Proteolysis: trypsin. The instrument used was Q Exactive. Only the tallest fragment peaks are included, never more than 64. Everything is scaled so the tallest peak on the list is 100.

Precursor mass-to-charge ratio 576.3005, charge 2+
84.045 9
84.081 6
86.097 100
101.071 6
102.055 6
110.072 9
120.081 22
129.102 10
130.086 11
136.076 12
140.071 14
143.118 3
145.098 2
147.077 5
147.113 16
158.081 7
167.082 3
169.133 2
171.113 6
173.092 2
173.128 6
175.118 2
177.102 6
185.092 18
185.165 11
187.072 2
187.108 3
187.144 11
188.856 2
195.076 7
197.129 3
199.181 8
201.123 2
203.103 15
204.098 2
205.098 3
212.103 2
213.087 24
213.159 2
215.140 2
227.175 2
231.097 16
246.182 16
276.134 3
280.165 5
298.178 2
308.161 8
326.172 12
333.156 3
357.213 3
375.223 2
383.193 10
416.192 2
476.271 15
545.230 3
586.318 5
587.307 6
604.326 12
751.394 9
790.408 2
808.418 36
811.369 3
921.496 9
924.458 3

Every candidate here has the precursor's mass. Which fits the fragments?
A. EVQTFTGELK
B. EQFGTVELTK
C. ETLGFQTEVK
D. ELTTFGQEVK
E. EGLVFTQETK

Answer C: ETLGFQTEVK.

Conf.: 99%
Ions assigned:
84.045 → imm. E-H2O
84.081 → imm. K-NH3
86.097 → imm. L/I
101.071 → imm. Q
102.055 → a1
120.081 → imm. F
129.102 → y1-H2O
130.086 → y1-NH3
143.118 → int LG-CO
147.113 → y1
171.113 → int LG
177.102 → int GF-CO
187.144 → int TL-CO
197.129 → int TL-H2O
203.103 → a2
205.098 → int GF
213.087 → b2-H2O
215.140 → int TL
231.097 → b2
246.182 → y2
276.134 → int FQ
326.172 → b3-H2O
333.156 → int GFQ
357.213 → y3-H2O
375.223 → y3
383.193 → b4-H2O
476.271 → y4
586.318 → y5-H2O
587.307 → y5-NH3
604.326 → y5
751.394 → y6
790.408 → y7-H2O
808.418 → y7
921.496 → y8